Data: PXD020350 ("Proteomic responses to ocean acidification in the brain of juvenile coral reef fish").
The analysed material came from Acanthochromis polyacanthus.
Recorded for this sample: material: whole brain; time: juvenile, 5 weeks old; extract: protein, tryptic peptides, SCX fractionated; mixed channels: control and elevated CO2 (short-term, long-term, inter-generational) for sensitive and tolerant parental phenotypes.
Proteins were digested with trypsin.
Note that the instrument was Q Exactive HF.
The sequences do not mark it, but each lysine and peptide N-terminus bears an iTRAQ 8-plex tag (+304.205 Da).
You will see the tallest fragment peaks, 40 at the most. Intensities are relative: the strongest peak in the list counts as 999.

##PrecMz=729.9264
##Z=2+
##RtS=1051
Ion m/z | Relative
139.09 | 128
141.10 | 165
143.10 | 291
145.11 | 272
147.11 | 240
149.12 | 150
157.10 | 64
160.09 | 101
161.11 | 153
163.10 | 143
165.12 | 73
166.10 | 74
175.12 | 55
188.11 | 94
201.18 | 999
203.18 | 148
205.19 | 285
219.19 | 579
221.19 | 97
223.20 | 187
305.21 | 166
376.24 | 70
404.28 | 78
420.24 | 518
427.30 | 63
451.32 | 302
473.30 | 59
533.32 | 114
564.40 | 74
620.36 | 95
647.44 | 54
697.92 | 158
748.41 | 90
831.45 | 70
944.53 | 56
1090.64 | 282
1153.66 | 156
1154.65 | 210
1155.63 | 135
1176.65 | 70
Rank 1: DLSQM(+15.99)LK
ID confidence: 0.99
PTMs: oxidation on M5 | Molecular formula: C49[13C]14H111N15[15N]2O19S | Monoisotopic mass: 1457.8373 Da | Cleavages seen: 6 of 6 | Observed mass: 1457.838 Da | Order taken from the database: none
Matched peaks: 305.21 = whole tag | 420.24 = b1 | 451.32 = y1 | 533.32 = b2 | 564.40 = y2 | 620.36 = b3 | 647.44 = y3-64 | 697.92 = p-64^2 | 748.41 = b4 | 831.45 = b5-64 | 944.53 = b6-64